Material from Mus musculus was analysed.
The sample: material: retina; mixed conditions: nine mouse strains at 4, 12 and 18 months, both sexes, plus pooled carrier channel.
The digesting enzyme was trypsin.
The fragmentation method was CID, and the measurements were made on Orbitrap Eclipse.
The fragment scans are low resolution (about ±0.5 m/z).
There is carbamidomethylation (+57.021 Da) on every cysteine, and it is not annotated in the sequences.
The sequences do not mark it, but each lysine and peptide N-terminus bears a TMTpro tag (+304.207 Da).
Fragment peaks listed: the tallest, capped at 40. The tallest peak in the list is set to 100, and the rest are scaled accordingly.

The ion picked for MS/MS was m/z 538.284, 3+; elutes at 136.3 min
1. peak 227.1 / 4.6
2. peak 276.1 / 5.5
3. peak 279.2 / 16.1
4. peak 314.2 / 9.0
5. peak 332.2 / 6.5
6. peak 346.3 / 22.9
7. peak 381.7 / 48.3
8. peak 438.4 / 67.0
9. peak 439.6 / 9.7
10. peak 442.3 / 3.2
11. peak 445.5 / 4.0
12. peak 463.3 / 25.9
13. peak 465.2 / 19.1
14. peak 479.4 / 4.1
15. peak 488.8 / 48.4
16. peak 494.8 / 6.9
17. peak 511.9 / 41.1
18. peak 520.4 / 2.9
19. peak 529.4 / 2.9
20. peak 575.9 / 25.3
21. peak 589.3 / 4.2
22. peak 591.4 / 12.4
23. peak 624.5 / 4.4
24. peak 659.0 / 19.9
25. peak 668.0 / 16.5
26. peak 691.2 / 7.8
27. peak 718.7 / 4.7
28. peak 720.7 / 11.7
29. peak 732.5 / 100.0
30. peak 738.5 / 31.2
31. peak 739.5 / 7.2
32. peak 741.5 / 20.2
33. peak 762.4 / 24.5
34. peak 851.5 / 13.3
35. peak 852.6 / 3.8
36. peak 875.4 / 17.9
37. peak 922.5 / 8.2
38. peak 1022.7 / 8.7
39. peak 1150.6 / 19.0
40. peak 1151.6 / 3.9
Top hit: CPEALFQPSFL
ID confidence: leaning
Other candidates: CPEAIFQPSFL (doubtful)
I/L variants: identical fragment masses.
Measured neutral mass: 1611.830 Da
Peak identities under the best match: 279.2 y2, 346.3 b3^2, 381.7 b4^2, 438.4 b5^2, 463.3 y4, 465.2 b1, 511.9 b6^2, 575.9 b7^2, 591.4 y5, 624.5 b8^2, 659.0 b9-H2O^2, 668.0 b9^2, 691.2 b3, 732.5 b10-H2O^2, 738.5 y6, 739.5 y6 M+1, 741.5 b10^2, 762.4 b4, 851.5 y7, 852.6 y7 M+1, 875.4 b5, 922.5 y8, 1150.6 b7, 1151.6 b7 M+1